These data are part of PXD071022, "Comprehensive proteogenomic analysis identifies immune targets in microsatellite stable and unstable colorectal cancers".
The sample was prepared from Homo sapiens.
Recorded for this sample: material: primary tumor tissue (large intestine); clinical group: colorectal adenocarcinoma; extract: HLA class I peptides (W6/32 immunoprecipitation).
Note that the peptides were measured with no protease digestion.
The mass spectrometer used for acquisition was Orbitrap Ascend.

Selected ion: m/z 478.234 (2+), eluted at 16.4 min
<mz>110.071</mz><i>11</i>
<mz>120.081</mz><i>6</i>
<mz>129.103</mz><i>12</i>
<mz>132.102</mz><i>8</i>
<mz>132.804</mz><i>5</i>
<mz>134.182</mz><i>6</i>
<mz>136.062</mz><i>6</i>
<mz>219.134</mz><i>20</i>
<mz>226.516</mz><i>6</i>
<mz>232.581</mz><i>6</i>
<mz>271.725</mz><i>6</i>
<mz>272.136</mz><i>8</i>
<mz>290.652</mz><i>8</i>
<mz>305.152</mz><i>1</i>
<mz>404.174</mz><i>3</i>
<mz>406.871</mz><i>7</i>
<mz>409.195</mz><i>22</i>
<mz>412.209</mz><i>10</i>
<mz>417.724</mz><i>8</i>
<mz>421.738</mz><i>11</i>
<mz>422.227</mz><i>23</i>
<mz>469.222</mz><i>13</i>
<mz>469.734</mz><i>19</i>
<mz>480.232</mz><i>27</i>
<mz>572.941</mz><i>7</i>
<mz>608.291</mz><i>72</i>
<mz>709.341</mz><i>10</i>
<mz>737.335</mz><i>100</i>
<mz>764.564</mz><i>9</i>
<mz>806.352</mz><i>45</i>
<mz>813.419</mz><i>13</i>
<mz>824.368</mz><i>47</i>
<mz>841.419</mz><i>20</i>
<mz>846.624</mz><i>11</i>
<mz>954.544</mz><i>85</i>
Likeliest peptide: RDHAQESL, confident, 99%
Mods: none
Elemental formula: C38H62N14O15
Explained intensity: 56%
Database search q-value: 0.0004
Precursor neutral mass: 954.453 Da
Order taken from the database: R1-D2
Peak labels: b6 at 737.335; b5 at 608.291; b7 at 824.368; b7-H2O at 806.352; b4 at 480.232; b3 at 409.195; y2 at 219.134; imm H at 110.071; a6 at 709.341; b2 at 272.136; y1 at 132.102; b7-NH3++ at 404.174